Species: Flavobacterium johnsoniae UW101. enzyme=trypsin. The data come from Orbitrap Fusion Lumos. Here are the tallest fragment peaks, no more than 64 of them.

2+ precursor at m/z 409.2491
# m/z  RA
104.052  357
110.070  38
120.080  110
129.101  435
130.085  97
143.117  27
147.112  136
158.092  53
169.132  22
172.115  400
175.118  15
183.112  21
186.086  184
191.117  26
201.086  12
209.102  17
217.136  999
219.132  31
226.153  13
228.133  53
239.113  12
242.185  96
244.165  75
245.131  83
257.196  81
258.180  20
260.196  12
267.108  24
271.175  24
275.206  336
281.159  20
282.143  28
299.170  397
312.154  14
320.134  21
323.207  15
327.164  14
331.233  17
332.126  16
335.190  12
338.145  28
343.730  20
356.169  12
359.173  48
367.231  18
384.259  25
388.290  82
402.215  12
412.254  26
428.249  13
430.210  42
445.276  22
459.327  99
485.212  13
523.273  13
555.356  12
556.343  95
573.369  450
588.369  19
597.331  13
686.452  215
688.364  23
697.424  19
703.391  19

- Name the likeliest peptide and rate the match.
  - MINAIKK, 99%

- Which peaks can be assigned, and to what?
  104.052 imm M
129.101 y1-H2O+
130.085 y1-NH3+
147.112 y1+
158.092 int NA-CO
186.086 int NA
217.136 a2+
228.133 int IN
242.185 int IK
245.131 b2+
257.196 y2-H2O+
258.180 y2-NH3+
275.206 y2+
299.170 int INA
343.730 y6++
359.173 b3+
388.290 y3+
402.215 a4+
412.254 int INAI
430.210 b4+
459.327 y4+
556.343 y5-NH3+
573.369 y5+
686.452 y6+
Probably mixed in: FAHEAIK, charge 2, m/z 408.22; its peaks: y2+ 260.196, y3+ 331.233, b3+ 356.169, b4+ 485.212, y5+ 597.331